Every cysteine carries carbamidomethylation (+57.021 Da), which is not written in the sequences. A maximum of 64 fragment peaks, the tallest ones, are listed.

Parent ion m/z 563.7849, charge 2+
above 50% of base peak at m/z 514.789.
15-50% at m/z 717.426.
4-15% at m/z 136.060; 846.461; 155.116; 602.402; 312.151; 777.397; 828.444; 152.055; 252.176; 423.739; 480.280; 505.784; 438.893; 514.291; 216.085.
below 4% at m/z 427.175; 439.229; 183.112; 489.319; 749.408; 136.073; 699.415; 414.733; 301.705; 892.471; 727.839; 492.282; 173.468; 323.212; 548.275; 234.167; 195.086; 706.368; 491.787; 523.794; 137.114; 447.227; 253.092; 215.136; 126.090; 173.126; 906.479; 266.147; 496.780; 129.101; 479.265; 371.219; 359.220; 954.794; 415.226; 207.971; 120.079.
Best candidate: S[Phospho]LEDLR[Label:13C(6)15N(4)]APK[Label:13C(6)15N(2)] (confident)
Modifications: phosphorylation on S1, a heavy SILAC label on R6 and a heavy SILAC label on K9
Intensity explained: 66%
Bonds covered: 7 of 8
Source protein: DENN domain-containing protein 1A (DENND1A, Q8TEH3)
Precursor neutral mass: 1125.555 Da
Fragment matches: 252.176 = y2, 323.212 = y3, 489.319 = y4, 602.402 = y5, 301.705 = y5²⁺, 717.426 = y6, 359.220 = y6²⁺, 846.461 = y7, 423.739 = y7²⁺, 480.280 = y8²⁺, 137.114 = y1-H2O, 234.167 = y2-H2O, 699.415 = y6-H2O, 414.733 = y7-H2O²⁺, 415.226 = y7-NH3²⁺, 183.112 = b2-H3PO4, 312.151 = b3-H3PO4, 427.175 = b4-H3PO4, 706.368 = b6-H3PO4, 777.397 = b7-H3PO4, 253.092 = a2, 514.789 = prec-H3PO4²⁺

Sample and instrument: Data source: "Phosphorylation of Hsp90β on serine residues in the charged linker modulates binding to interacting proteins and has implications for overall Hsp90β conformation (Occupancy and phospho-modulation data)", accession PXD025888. The sample was obtained from Homo sapiens. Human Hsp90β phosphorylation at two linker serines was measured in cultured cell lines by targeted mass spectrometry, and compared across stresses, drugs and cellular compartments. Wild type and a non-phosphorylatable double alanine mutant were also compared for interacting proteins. Acquired on Orbitrap Fusion.